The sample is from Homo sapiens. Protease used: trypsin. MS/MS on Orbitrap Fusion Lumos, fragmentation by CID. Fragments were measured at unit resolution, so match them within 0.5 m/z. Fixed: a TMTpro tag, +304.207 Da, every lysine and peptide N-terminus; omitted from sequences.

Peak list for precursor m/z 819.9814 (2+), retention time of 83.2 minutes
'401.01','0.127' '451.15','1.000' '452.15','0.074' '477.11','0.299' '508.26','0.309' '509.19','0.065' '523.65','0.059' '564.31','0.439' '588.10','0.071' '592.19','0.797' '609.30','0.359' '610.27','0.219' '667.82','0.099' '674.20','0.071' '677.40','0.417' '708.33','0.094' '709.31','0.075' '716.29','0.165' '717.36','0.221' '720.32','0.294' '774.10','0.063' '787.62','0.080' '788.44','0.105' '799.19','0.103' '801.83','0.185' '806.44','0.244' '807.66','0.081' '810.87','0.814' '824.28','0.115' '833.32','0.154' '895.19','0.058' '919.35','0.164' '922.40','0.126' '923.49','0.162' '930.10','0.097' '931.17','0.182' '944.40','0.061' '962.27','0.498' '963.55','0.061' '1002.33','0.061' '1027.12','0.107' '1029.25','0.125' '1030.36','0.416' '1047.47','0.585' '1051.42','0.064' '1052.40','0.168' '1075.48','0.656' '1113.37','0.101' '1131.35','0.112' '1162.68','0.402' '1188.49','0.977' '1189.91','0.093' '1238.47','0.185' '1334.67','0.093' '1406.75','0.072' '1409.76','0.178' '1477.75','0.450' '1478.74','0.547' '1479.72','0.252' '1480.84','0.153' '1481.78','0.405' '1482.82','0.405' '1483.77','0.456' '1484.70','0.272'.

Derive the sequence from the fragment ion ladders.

The precursor ion (m/z 819.9814, charge 2+) has a neutral mass of 1637.948 Da.

y ladder as read from the C-terminus, with water plus a proton (19.018) as the base:
y1 451.15: +432.13 = K(+304.21)
y2 564.31: +113.16 = L/I
y3 677.40: +113.09 = L/I
y4 806.44: +129.04 = E
y5 919.35: +112.91 = L/I
y6 1047.47: +128.12 = Q
y7 1162.68: +115.21 = D
MH+ minus the last y ion: 476.28 = possibly A + T, or D + G, after taking off the terminal +304.21

Reading the b ions from the N-terminus, with a proton (1.007) as the start:
b2 477.11: +476.10 = possibly A + T, or D + G, after taking off the terminal +304.21
b3 592.19: +115.08 = D
b4 720.32: +128.13 = Q
b5 833.32: +113.00 = L/I
b6 962.27: +128.95 = E
b7 1075.48: +113.21 = L/I
b8 1188.49: +113.01 = L/I
What is left from the last b ion to MH+ less water: 432.45 = K(+304.21)

These singly charged ions give only part of the sequence: <476.10>DQLELLK. Leu and Ile weigh the same, so both are written L.

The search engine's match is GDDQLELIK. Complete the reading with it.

- (+304.21)-GD: calculated 476.256, observed 476.10
Peptide mass: 1637.949 Da (calculated).

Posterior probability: 99%
Ion assignments: 451.15 = y1, 452.15 = y1 iso1, 477.11 = b2, 564.31 = y2, 592.19 = b3, 677.40 = y3, 720.32 = b4, 788.44 = y4-H2O, 806.44 = y4, 810.87 = precursor-H2O 2+, 833.32 = b5, 919.35 = y5, 944.40 = b6-H2O, 962.27 = b6, 1047.47 = y6, 1075.48 = b7, 1162.68 = y7, 1188.49 = b8